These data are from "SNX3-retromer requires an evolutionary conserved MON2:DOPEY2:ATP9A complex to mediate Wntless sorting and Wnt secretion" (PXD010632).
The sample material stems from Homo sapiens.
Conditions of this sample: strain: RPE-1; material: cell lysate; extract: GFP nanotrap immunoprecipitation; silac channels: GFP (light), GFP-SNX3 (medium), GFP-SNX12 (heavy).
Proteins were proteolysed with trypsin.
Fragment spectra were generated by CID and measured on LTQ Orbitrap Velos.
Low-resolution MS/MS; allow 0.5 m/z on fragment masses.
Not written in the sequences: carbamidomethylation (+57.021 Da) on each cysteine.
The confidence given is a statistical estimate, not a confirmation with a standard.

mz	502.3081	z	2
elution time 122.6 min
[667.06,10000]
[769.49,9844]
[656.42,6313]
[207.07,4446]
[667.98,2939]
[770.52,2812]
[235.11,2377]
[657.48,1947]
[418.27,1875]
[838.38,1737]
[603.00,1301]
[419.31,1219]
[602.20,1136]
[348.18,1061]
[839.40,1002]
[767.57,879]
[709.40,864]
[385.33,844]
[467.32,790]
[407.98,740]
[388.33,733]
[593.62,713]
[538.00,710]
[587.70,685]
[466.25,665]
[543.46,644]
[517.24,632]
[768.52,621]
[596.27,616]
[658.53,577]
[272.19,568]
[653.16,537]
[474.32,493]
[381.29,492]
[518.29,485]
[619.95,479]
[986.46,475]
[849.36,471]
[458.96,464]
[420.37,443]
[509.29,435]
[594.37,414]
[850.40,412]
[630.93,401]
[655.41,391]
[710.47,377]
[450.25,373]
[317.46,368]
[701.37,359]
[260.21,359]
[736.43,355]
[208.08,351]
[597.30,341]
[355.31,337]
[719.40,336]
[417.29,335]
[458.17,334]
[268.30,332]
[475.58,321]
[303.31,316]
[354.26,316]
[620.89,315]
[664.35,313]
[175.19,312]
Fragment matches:
268.30  y2
381.29  y3
509.29  y4
656.42  y5
769.49  y6
385.33  y6^2
235.11  b2
348.18  b3
736.43  b6
849.36  b7
719.40  b6-NH3
207.07  a2
657.48  y5 M+1
770.52  y6 M+1
Candidate: SFLFQLLK[Label:13C(6)15N(2)], almost certain, 99%
Mods: a heavy SILAC label on K8; Chemical formula: C44[13C]6H78N8[15N]2O11; Calculated monoisotopic mass: 1002.5994 Da; Precursor error: +2.3 ppm; Explained intensity: 43%; Backbone bonds with an ion: 6 of 7; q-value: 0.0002; Protein: Cyclin-dependent kinase 5 (CDK5, Q00535); Location: 105-112; Protein's organism: Homo sapiens; Order not shown by the fragments: S1-F2